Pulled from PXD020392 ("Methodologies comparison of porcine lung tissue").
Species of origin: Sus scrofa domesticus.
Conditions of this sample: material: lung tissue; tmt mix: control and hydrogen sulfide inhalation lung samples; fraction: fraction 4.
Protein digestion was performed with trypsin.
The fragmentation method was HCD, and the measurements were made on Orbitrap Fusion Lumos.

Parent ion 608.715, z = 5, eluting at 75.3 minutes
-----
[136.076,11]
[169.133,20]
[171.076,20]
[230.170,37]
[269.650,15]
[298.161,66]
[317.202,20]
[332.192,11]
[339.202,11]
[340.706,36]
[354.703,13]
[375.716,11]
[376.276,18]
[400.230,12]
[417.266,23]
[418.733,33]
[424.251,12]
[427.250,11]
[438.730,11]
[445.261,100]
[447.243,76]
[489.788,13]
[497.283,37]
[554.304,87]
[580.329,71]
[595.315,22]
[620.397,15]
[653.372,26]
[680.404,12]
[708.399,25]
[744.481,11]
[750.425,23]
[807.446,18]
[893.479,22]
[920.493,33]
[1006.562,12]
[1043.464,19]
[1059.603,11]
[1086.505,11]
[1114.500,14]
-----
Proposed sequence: [TMT6plex]-GHNGLQGLP[Oxidation]GLAGHHGDQGAP[Oxidation]GPVGPAGPR
Assignment confidence: 35%
Close rivals: none found
Observed mass: 3038.539 Da
Marked peaks:
-----
[136.076,11] [?]
[169.133,20] [?]
[171.076,20] [int. P[Oxidation]G]
[230.170,37] [tag ion]
[269.650,15] [b3^2+]
[298.161,66] [b4^2+]
[317.202,20] [?]
[332.192,11] [?]
[339.202,11] [?]
[340.706,36] [?]
[354.703,13] [b5^2+]
[375.716,11] [y8^2+]
[376.276,18] [?]
[400.230,12] [y4]
[417.266,23] [?]
[418.733,33] [b6^2+]
[424.251,12] [b2]
[427.250,11] [?]
[438.730,11] [b7-NH3^2+]
[445.261,100] [?]
[447.243,76] [b7^2+]
[489.788,13] [?]
[497.283,37] [y5]
[554.304,87] [y6]
[580.329,71] [?]
[595.315,22] [b4]
[620.397,15] [?]
[653.372,26] [y7]
[680.404,12] [a5]
[708.399,25] [b5]
[744.481,11] [?]
[750.425,23] [y8]
[807.446,18] [y9]
[893.479,22] [b7]
[920.493,33] [y10]
[1006.562,12] [b8]
[1043.464,19] [?]
[1059.603,11] [?]
[1086.505,11] [?]
[1114.500,14] [?]
-----